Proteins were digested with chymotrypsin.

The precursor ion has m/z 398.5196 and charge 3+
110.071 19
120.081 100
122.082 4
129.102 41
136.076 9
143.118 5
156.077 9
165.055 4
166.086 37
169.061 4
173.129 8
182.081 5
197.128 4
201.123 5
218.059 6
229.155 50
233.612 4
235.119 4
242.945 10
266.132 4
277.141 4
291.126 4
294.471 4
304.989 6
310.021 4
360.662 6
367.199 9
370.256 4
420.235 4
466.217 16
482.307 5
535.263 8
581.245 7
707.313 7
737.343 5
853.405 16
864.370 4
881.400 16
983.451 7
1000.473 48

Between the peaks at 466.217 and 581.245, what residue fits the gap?
The peaks are 115.028 apart, matching aspartate (D) with residue mass 115.027.

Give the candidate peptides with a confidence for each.
HRGDDRSGFF
Reliability: near certain, 99%

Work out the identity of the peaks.
* 166.086 = y1
* 466.217 = b4
* 233.612 = b4²⁺
* 581.245 = b5
* 291.126 = b5²⁺
* 737.343 = b6
* 881.400 = b8
* 277.141 = b2-NH3
* 360.662 = b6-NH3²⁺
* 864.370 = b8-NH3
* 853.405 = a8
* 110.071 = imm H
* 120.081 = imm F